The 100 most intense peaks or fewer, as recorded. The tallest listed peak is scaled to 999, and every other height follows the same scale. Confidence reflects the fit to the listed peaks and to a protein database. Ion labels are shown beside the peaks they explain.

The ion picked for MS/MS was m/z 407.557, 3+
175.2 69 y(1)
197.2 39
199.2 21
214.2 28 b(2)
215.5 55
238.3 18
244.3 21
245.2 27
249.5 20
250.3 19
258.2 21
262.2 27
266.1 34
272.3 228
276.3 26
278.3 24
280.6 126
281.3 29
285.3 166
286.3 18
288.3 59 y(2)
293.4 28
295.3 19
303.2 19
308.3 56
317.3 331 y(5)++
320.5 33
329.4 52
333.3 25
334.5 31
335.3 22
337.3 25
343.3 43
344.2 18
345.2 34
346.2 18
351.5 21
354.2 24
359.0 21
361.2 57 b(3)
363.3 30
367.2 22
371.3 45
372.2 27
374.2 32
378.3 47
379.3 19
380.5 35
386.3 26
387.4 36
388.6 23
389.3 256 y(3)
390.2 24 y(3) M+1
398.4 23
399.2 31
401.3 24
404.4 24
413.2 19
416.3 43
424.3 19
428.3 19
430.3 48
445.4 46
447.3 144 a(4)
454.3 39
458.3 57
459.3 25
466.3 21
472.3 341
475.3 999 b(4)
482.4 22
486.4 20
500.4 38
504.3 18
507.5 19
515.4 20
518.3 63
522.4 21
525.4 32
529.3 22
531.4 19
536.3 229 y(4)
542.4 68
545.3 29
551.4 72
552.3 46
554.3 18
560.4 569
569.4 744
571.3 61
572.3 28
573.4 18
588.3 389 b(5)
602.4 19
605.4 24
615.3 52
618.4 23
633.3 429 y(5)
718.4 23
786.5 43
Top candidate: GRFNLPM[Oxidation]TLR - 99%
Molecular formula: C53H89N17O14S
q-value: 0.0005
Observed mass: 1219.649 Da

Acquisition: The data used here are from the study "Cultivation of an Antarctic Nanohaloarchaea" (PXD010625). Conditions of this sample: run type: fraction series; organism: Candidatus Nanohaloarchaeum antarcticus with Halorubrum lacusprofundi (enrichment co-culture); material: cells (whole cell protein extract); extract: SDS-PAGE gel slice, in-gel trypsin digest; fraction: gel slice below 52 kDa. Cleavage enzyme: trypsin. Spectrometer: Orbitrap Fusion Lumos. MS2 resolution: low (0.5 m/z tolerance).